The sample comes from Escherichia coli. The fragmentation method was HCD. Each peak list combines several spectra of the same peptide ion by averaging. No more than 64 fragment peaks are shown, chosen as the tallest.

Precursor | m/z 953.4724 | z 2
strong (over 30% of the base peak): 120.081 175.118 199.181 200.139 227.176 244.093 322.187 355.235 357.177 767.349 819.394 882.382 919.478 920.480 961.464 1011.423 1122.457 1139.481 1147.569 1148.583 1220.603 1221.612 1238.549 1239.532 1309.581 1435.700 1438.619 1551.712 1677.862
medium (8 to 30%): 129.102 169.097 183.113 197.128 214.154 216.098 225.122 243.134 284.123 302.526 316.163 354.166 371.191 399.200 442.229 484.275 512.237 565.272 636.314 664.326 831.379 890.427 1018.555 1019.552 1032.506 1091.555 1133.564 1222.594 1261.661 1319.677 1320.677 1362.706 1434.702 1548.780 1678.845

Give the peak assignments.
120.081 is F immonium; 175.118 is y1; 199.181 is a2; 227.176 is b2; 322.187 is y2; 355.235 is b3; 357.177 is int(VQE); 371.191 is int(QLE); 442.229 is int(QLEA); 484.275 is int(IQLE); 565.272 is y4; 636.314 is y5; 767.349 is y6; 831.379 is y14-18(2+); 882.382 is y7; 1011.423 is y8; 1122.457 is y9-17; 1139.481 is y9; 1238.549 is y10; 1239.532 is y10 13C; 1309.581 is y11; 1438.619 is y12; 1551.712 is y13

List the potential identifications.
IIQLEAVQEDMANEFR
Match probability: 0.99

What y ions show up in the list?
y1, y2, y4, y5, y6, y7, y8, y9, y10, y11, y12 and y13.

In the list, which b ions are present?
b2 and b3.

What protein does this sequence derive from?
Uncharacterized protein YfdQ (yfdQ, P76513), residues 238 to 253.